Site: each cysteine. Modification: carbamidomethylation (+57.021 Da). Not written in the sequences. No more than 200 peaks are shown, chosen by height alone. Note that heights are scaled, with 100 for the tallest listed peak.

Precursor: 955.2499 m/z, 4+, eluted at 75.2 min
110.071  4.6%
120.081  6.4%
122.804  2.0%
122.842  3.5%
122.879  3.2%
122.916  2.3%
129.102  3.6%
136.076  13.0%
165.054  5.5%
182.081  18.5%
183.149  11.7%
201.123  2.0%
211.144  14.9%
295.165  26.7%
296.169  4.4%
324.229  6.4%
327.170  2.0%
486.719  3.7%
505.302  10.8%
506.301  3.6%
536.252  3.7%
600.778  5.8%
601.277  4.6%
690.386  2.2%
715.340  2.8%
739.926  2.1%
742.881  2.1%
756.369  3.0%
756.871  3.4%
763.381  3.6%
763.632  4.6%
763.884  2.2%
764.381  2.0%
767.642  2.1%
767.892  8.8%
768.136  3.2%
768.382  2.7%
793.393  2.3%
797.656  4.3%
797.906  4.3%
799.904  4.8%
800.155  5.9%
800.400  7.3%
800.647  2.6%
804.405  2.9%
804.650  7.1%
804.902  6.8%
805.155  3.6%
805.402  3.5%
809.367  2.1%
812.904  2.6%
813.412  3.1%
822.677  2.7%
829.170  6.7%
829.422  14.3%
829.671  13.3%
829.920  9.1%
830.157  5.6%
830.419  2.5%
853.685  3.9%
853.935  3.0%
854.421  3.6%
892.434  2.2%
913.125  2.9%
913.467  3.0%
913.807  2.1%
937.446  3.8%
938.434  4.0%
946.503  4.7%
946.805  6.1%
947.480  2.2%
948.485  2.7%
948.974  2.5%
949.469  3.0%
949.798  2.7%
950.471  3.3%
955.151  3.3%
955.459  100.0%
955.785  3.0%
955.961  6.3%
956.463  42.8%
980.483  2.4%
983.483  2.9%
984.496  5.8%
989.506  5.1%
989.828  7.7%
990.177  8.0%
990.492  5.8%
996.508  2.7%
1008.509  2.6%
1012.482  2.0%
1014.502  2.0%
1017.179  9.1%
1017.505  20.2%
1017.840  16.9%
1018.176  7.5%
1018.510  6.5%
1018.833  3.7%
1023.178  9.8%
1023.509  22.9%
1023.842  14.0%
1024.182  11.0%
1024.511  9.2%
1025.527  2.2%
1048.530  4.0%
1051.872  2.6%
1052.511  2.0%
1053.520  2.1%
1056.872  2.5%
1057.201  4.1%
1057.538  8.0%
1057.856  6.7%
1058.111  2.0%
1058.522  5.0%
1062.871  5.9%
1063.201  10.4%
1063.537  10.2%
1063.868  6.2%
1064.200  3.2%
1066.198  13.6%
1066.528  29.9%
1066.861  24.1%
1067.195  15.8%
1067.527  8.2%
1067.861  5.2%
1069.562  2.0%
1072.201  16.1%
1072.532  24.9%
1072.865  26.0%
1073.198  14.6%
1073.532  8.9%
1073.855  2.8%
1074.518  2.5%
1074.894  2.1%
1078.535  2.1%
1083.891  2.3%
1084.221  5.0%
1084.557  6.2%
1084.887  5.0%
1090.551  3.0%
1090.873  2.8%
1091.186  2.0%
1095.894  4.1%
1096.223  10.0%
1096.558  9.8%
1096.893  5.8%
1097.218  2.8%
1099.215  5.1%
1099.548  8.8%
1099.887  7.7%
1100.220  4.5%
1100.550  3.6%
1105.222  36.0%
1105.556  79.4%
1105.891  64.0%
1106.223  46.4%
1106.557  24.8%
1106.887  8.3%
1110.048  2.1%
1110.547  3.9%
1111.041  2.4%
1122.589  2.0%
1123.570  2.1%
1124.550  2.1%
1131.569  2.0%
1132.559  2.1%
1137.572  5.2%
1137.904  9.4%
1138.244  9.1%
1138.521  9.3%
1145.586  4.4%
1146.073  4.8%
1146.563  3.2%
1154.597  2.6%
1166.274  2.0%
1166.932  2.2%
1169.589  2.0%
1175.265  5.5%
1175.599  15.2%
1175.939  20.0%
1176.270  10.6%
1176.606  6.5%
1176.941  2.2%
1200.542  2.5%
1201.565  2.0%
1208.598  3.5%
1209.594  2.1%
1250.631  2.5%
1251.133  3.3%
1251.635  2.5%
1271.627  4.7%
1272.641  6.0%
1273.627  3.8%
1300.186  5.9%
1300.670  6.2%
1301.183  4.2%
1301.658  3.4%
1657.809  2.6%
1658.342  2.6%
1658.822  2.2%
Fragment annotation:
m/z 182.081: y1+ +Y
m/z 295.165: y2+ +L
m/z 505.302: y4+ +PI
m/z 809.367: b7+
m/z 486.719: b8++ +Y
m/z 536.252: b9++ +V
m/z 1200.542: b10+ +E
m/z 600.778: b10++
m/z 756.369: b13++ +PTI
m/z 812.904: b14++ +I
m/z 948.485: b17++ +TGL
m/z 1052.511: b19++ +AH
m/z 1110.048: b20++ +D
m/z 1145.586: b21++ +A
m/z 1250.631: b23++ +PI
m/z 1300.186: b24++ +V
m/z 989.506: b27+++ +HTE
m/z 1023.178: b28+++ +T
m/z 1072.201: b29+++ +F
m/z 1105.222: b30+++ +V
m/z 1137.572: b31+++ +P
m/z 1175.265: b32+++ +I
m/z 1300.670: y11-H2O+
m/z 804.405: b14-NH3++
m/z 854.421: b15-H2O++
m/z 324.229: internal PIL
m/z 110.071: imm(H)
m/z 120.081: imm(F)
m/z 136.076: imm(Y)
m/z 296.169: y2+ isotope
m/z 506.301: y4+ isotope
m/z 601.277: b10++ isotope
m/z 756.871: b13++ isotope
m/z 813.412: b14++ isotope
m/z 1023.509: b28+++ isotope
m/z 1023.842: b28+++ 2nd isotope
m/z 1024.182: b28+++ 3rd isotope
m/z 1072.532: b29+++ isotope
m/z 1072.865: b29+++ 2nd isotope
m/z 1073.198: b29+++ 3rd isotope
m/z 1105.556: b30+++ isotope
m/z 1105.891: b30+++ 2nd isotope
m/z 1106.223: b30+++ 3rd isotope
m/z 1110.547: b20++ isotope
m/z 1111.041: b20++ 2nd isotope
m/z 1137.904: b31+++ isotope
m/z 1138.244: b31+++ 2nd isotope
m/z 1175.599: b32+++ isotope
m/z 1175.939: b32+++ 2nd isotope
m/z 1176.270: b32+++ 3rd isotope
m/z 1251.133: b23++ isotope
m/z 1251.635: b23++ 2nd isotope
Possible peptides:
1. VM(+15.99)DRPGHYVEPTIITGLAHDAPIVHTETFVPILY, low
2. VMDRP(+15.99)GHYVEPTIITGLAHDAPIVHTETFVPILY, low
The doubt is over which residue is modified.

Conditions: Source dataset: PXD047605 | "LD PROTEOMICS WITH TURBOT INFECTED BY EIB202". The sample was obtained from Scophthalmus maximus. Recorded for this sample: material: liver lipid droplets; time: 48 hours post-injection; treatment: PBS injection (control). Protease used: trypsin. The spectra come from Q Exactive HF, and fragmentation was by HCD.